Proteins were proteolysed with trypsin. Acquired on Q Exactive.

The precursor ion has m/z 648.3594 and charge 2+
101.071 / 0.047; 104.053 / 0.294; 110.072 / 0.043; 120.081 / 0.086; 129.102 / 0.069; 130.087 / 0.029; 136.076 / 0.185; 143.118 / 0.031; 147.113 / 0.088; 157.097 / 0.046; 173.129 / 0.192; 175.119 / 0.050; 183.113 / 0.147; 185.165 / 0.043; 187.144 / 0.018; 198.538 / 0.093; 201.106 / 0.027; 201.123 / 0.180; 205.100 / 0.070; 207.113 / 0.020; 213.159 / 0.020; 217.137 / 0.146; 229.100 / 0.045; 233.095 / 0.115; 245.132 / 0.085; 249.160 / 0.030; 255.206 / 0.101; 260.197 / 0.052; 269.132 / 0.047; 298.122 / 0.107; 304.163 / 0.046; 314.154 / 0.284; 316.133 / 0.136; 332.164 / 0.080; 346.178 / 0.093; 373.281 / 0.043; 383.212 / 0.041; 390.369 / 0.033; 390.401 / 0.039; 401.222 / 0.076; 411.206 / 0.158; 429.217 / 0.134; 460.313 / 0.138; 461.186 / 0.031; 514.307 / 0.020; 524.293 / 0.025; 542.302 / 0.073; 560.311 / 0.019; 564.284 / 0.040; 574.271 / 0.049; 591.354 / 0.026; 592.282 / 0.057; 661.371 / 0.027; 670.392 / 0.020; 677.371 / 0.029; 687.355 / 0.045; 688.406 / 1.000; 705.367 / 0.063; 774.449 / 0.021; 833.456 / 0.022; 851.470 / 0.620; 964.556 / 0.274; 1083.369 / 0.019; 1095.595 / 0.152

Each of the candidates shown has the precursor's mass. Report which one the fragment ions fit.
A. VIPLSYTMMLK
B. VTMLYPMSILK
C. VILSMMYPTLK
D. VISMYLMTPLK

B.

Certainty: very high
Interpreted peaks: immonium M at 104.053, y1-H2O at 129.102, y1-NH3 at 130.087, immonium Y at 136.076, y1 at 147.113, a2 at 173.129, b2-H2O at 183.113, internal PM-CO at 201.106, b2 at 201.123, internal TM-CO at 205.100, internal ML-CO at 217.137, internal PM at 229.100, internal TM at 233.095, internal ML at 245.132, y2 at 260.197, internal PMS-H2O at 298.122, b3-H2O at 314.154, internal PMS at 316.133, b3 at 332.164, internal TML at 346.178, y3 at 373.281, internal PMSI at 429.217, y4 at 460.313, internal PMSIL at 542.302, y5 at 591.354, y6-H2O at 670.392, a6 at 677.371, b6-H2O at 687.355, y6 at 688.406, b6 at 705.367, y7-H2O at 833.456, y7 at 851.470, y8 at 964.556, y9 at 1095.595